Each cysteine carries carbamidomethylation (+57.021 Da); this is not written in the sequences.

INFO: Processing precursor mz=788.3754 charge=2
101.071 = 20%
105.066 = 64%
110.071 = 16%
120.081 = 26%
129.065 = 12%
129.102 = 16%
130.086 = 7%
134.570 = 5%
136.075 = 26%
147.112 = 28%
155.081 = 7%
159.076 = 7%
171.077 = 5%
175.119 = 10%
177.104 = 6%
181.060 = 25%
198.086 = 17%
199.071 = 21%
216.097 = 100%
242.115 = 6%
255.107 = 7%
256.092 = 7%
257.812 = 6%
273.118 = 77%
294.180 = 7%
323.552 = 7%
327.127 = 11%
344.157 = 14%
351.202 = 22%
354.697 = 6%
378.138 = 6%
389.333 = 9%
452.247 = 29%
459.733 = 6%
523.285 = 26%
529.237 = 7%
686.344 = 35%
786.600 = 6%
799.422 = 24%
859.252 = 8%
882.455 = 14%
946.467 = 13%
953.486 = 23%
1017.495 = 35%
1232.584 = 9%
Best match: SQGASQAM(ox)LYATGFK
Reliability: 99%
PTMs: oxidation on M8; Elemental formula: C68H106N18O23S; Calculated monoisotopic mass: 1574.7399 Da; Matched intensity: 71%; Backbone bonds with an ion: 12 of 14; Protein: dihydroxy-acid dehydratase (DASC09_048120, A0AAV5QSD2); Protein positions: 37-51; Precursor neutral mass: 1574.736 Da; Stretches of unproven order: S1-Q2, S5-Q6
Matched peaks: 147.112 y(1), 294.180 y(2), 351.202 y(3), 452.247 y(4), 523.285 y(5), 686.344 y(6), 799.422 y(7), 946.467 y(8), 1017.495 y(9), 1232.584 y(11), 216.097 b(2), 273.118 b(3), 344.157 b(4), 129.102 y(1)-H2O, 130.086 y(1)-NH3, 198.086 b(2)-H2O, 199.071 b(2)-NH3, 255.107 b(3)-H2O, 256.092 b(3)-NH3, 327.127 b(4)-NH3, 129.065 int GA, 159.076 int AS, 101.071 Imm-Q, 120.081 Imm-F, 136.075 Imm-Y

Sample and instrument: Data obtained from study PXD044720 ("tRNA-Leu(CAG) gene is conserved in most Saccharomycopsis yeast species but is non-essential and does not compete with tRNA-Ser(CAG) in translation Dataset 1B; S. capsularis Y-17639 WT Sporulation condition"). Sample species: Saccharomycopsis capsularis. Digested with trypsin. Data acquired on Q Exactive. The peak lists were processed by MaxQuant, which moves fragments of known charge to their 1+ m/z.